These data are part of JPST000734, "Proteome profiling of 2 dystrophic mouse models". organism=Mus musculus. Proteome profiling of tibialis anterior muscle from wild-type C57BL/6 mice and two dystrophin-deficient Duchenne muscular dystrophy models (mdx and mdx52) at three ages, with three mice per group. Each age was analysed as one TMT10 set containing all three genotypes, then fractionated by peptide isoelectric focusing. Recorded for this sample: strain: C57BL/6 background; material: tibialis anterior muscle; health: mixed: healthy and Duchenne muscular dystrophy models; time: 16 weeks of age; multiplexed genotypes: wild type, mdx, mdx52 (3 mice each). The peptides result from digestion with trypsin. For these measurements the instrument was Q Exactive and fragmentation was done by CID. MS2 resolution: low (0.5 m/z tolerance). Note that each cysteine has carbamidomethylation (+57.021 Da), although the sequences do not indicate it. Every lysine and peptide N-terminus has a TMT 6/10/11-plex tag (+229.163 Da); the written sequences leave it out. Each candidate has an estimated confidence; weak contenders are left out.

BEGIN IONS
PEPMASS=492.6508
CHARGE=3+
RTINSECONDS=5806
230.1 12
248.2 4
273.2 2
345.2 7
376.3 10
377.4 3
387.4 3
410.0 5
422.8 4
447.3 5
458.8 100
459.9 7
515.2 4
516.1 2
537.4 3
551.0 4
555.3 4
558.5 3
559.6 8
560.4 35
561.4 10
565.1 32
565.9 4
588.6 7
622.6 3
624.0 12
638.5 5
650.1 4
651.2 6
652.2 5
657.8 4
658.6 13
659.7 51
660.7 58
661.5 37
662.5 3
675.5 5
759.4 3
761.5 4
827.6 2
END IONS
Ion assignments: y1 at 376.3, y2 at 447.3, y3 at 560.4, b4²⁺ at 458.8, y1 iso1 at 377.4, y3 iso1 at 561.4
Candidate: EAEKLAK (confidence 80%); or EKLAEAK (confidence 5%)
Precursor neutral mass: 1474.931 Da